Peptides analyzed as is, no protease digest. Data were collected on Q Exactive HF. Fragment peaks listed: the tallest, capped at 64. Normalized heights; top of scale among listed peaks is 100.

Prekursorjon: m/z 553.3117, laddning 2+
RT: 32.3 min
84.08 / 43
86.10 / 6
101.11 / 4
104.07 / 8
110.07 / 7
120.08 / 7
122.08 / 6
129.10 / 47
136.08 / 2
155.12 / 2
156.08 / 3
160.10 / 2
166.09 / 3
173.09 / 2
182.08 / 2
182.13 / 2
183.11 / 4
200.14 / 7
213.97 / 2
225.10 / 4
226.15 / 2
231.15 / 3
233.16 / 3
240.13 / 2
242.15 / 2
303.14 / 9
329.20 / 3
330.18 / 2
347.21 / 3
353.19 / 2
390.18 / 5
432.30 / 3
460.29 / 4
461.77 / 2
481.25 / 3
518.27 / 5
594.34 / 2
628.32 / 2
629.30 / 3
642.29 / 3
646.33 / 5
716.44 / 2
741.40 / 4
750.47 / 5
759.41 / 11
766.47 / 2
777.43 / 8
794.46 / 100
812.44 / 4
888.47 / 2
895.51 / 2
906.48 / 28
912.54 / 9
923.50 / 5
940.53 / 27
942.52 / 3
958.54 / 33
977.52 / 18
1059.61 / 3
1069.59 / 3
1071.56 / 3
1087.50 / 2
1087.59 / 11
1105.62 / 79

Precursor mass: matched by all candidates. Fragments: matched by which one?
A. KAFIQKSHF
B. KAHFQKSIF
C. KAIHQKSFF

A, namely KAFIQKSHF. b and y ion matches: 13 for A, 5 for B and 5 for C.

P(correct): 99%
Fragment annotation:
166.09 y_1 +F
303.14 y_2 +H
390.18 y_3 +S
518.27 y_4 +K
646.33 y_5 +Q
759.41 y_6 +I
906.48 y_7 +F
977.52 y_8 +A
200.14 b_2 +KA
347.21 b_3 +F
460.29 b_4 +I
716.44 b_6 +QK
940.53 b_8 +SH
628.32 y_5-H2O
629.30 y_5-NH3
741.40 y_6-H2O
888.47 y_7-H2O
182.13 b_2-H2O
183.11 b_2-NH3
329.20 b_3-H2O
330.18 b_3-NH3
923.50 b_8-NH3
461.77 b_8-H2O++
101.11 a_1
432.30 a_4
912.54 a_8
1105.62 precursor
353.19 internal KSH
481.25 internal QKSH
84.08 immonium K-NH3
86.10 immonium L/I
110.07 immonium H
120.08 immonium F